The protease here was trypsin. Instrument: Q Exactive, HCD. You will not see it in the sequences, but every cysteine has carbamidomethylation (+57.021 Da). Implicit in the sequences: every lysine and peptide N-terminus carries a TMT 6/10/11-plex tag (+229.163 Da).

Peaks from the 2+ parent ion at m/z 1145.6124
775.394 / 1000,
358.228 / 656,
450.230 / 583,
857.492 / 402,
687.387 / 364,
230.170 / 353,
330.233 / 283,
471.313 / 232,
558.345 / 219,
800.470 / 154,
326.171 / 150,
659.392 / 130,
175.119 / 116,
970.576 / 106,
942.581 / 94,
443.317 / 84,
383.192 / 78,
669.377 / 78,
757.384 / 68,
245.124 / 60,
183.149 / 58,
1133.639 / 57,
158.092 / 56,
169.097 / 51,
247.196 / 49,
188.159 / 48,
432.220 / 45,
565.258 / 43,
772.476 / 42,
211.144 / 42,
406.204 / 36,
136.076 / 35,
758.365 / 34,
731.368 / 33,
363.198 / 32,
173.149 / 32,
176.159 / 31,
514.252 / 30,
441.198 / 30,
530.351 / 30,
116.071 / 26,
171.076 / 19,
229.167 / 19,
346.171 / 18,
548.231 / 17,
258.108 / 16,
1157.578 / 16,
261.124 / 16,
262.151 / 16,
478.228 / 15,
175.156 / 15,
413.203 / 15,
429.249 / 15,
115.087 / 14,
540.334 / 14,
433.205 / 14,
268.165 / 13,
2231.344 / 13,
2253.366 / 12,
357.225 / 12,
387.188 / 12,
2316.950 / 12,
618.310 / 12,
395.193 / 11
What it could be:
1. QISELGIYPAVDPLDSTSR (0.99)
Matched intensity: 93%
Bonds covered: 14 of 18
Order taken from the database: P9-D12, P13-L14
Matched peaks:
775.394 / 1000 <y7>,
358.228 / 656 <b1>,
450.230 / 583 <y4>,
857.492 / 402 <b6>,
687.387 / 364 <b4>,
230.170 / 353 <tag ion>,
330.233 / 283 <a1>,
471.313 / 232 <b2>,
558.345 / 219 <b3>,
800.470 / 154 <b5>,
326.171 / 150 <int(DPL)>,
659.392 / 130 <a4>,
175.119 / 116 <y1>,
970.576 / 106 <b7>,
942.581 / 94 <a7>,
443.317 / 84 <a2>,
383.192 / 78 <int(PAVD)>,
669.377 / 78 <b4-H2O>,
757.384 / 68 <y7-H2O>,
245.124 / 60 <y2-NH3>,
183.149 / 58 <int(PL-CO)>,
1133.639 / 57 <b8>,
158.092 / 56 <y1-NH3>,
169.097 / 51 <int(PA)>,
247.196 / 49 <?>,
188.159 / 48 <?>,
432.220 / 45 <y4-H2O>,
565.258 / 43 <y5>,
772.476 / 42 <a5>,
211.144 / 42 <int(PL)>,
406.204 / 36 <?>,
136.076 / 35 <Y immonium>,
758.365 / 34 <y7-NH3>,
731.368 / 33 <?>,
363.198 / 32 <y3>,
173.149 / 32 <?>,
176.159 / 31 <?>,
514.252 / 30 <int(PLDST)>,
441.198 / 30 <int(DPLD)>,
530.351 / 30 <a3>,
116.071 / 26 <?>,
171.076 / 19 <?>,
229.167 / 19 <?>,
346.171 / 18 <y3-NH3>,
548.231 / 17 <y5-NH3>,
258.108 / 16 <?>,
1157.578 / 16 <y11>,
261.124 / 16 <int(YP)>,
262.151 / 16 <y2>,
478.228 / 15 <?>,
175.156 / 15 <?>,
413.203 / 15 <int(PLDS)>,
429.249 / 15 <?>,
115.087 / 14 <?>,
540.334 / 14 <b3-H2O>,
433.205 / 14 <y4-NH3>,
268.165 / 13 <int(PAV)>,
2231.344 / 13 <?>,
2253.366 / 12 <?>,
357.225 / 12 <?>,
387.188 / 12 <int(SELG)>,
2316.950 / 12 <?>,
618.310 / 12 <?>,
395.193 / 11 <?>